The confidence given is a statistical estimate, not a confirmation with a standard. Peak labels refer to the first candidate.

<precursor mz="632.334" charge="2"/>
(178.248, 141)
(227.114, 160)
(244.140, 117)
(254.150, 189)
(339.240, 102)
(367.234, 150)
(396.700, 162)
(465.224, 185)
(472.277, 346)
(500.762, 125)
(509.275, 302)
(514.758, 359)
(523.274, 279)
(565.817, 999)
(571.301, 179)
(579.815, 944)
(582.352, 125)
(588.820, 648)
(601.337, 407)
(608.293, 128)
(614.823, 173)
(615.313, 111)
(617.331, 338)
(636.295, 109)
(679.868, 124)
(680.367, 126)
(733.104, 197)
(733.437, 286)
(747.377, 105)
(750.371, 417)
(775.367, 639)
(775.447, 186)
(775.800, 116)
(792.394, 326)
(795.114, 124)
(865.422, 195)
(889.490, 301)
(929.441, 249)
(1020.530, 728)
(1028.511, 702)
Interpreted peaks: {"472.277": "y5", "775.447": "y7 +FR", "889.490": "y8 +N", "1020.530": "y9 +M", "588.820": "y10^2 +R", "244.140": "b2 +SR", "636.295": "b5 +MNF", "792.394": "b6 +R", "396.700": "b6^2", "523.274": "b9^2 +PGV", "579.815": "b10^2 +L", "227.114": "b2-NH3", "775.367": "b6-NH3", "929.441": "b8-NH3", "465.224": "b8-NH3^2", "1028.511": "b9-NH3", "514.758": "b9-NH3^2", "571.301": "b10-NH3^2", "254.150": "PGV internal", "367.234": "PGVL internal"}
Putative peptide: SRMNFRPGVLS
Estimated confidence: almost certain
PTMs: none
Calculated monoisotopic mass: 1262.6554 Da
Explained intensity: 60%
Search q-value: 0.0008
Order taken from the database: P7-V9

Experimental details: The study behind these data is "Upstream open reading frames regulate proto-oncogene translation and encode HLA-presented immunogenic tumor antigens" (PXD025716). Taxon: Homo sapiens. Conditions of this sample: material: CD34-enriched hematopoietic progenitor cells from mobilized blood; clinical group: benign (no hematological malignancy); extract: HLA class I peptides (W6/32 immunoaffinity); method: nano-LC-MS/MS, Orbitrap Fusion Lumos, CID, positive. No protease was used to prepare these peptides. The experiment used CID for fragmentation.